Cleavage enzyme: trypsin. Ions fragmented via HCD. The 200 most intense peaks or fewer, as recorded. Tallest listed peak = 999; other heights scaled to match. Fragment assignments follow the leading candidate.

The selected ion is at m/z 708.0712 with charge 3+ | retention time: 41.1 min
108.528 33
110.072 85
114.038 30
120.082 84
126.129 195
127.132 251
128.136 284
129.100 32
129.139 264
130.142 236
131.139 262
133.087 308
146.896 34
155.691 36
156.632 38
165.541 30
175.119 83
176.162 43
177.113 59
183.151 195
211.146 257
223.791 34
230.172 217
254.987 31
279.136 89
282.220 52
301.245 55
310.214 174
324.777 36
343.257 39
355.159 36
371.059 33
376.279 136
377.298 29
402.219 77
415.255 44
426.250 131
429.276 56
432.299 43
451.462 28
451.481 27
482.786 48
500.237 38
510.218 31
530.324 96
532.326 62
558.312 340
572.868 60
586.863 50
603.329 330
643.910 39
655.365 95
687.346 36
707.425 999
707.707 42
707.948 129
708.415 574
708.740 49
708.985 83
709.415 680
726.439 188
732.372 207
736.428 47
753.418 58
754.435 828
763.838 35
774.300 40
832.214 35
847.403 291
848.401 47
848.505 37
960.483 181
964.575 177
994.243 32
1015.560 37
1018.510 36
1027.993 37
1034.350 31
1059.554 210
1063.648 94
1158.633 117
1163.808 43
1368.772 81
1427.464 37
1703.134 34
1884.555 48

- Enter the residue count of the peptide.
  Residue count: 17.

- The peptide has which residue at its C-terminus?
  Arginine, symbol R.

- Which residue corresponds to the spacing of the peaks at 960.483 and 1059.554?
  The two peaks differ by 99.071; this matches valine (V), residue mass 99.068.

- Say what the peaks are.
  175.119	y1+
603.329	y5+
732.372	y6+
847.403	y7+
960.483	y8+
1059.554	y9+
1158.633	y10+
1368.772	y12+
558.312	b3+
655.365	b4+
754.435	b5+
964.575	b7+
1063.648	b8+
402.219	y3-NH3+
736.428	b5-H2O+
530.324	a3+
726.439	a5+
183.151	internal-PL-CO
211.146	internal-PL
310.214	internal-VPL
120.082	imm. F
230.172	intact tag
126.129	tag reporter
127.132	tag reporter
128.136	tag reporter
129.139	tag reporter
130.142	tag reporter
131.139	tag reporter
848.401	y7+ isotope

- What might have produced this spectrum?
  1. (+229.16)-AQEPVPLVVLDEPSPFR (prob. 99%)